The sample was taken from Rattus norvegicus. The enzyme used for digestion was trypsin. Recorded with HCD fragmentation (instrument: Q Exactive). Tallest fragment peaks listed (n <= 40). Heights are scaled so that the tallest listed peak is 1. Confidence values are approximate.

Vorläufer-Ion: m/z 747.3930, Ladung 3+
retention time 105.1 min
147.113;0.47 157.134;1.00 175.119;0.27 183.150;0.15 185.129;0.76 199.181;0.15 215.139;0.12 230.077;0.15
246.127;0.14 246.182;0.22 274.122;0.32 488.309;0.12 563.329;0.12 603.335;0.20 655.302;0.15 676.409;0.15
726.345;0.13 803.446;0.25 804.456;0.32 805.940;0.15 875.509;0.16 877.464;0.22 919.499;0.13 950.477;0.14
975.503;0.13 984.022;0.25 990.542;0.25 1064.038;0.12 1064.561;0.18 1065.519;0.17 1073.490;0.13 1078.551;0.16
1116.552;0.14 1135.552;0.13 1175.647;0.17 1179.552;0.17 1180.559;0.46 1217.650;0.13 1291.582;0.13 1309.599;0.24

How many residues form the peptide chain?
It has 18 residues.

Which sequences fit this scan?
LC[Carbamidomethyl]ENIANHLK[Carbamidomethyl]DAQLFIQR
Chance of being right: 85%
Alternative assignments: n/a

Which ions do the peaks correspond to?
175.12 y1
246.13 a2
274.12 b2
563.33 y4
676.41 y5
805.94 y13(2+)
875.51 y7
919.50 y15(2+)
975.50 y16-NH3(2+)
984.02 y16(2+)
990.54 y8
1064.04 y17(2+)
1065.52 b9
1175.65 y9